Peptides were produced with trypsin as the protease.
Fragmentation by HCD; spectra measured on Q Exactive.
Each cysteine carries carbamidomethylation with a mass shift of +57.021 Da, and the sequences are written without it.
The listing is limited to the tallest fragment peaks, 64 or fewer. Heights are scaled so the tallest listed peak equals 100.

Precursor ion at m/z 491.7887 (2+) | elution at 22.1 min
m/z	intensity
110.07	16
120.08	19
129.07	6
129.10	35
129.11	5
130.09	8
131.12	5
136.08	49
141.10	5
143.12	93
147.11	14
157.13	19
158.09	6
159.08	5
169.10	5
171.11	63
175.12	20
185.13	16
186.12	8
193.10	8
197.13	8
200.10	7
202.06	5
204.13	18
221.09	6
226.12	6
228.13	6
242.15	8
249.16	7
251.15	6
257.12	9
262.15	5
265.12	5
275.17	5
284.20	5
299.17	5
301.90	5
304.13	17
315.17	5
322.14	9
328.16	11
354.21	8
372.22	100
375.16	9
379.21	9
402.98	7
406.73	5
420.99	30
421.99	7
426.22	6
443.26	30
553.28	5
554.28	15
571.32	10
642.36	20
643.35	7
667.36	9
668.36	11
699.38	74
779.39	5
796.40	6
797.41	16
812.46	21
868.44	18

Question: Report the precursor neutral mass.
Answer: Neutral mass = 2 × (m/z − 1.00728) = 981.563 Da.

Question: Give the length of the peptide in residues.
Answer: It has 11 residues.

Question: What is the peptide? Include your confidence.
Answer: GILGAQAPAGK
Conf.: 0.99

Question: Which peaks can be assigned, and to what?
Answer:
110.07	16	?
120.08	19	?
129.07	6	internal-GA
129.10	35	y1-H2O
129.11	5	?
130.09	8	y1-NH3
131.12	5	?
136.08	49	?
141.10	5	internal-AP-CO
143.12	93	a2
147.11	14	y1
157.13	19	?
158.09	6	?
159.08	5	?
169.10	5	internal-AP
171.11	63	b2
175.12	20	?
185.13	16	?
186.12	8	y2-H2O
193.10	8	?
197.13	8	?
200.10	7	internal-AQ
202.06	5	?
204.13	18	y2
221.09	6	?
226.12	6	internal-PAG
228.13	6	?
242.15	8	internal-LGA
249.16	7	?
251.15	6	?
257.12	9	internal-GAQ
262.15	5	?
265.12	5	?
275.17	5	y3
284.20	5	b3
299.17	5	?
301.90	5	?
304.13	17	?
315.17	5	?
322.14	9	?
328.16	11	internal-GAQA
354.21	8	y4-H2O
372.22	100	y4
375.16	9	?
379.21	9	?
402.98	7	?
406.73	5	y9(2+)
420.99	30	?
421.99	7	?
426.22	6	?
443.26	30	y5
553.28	5	?
554.28	15	?
571.32	10	y6
642.36	20	y7
643.35	7	?
667.36	9	?
668.36	11	?
699.38	74	y8
779.39	5	?
796.40	6	?
797.41	16	?
812.46	21	y9
868.44	18	?

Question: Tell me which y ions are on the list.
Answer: y1, y2, y3, y4, y5, y6, y7, y8 and y9.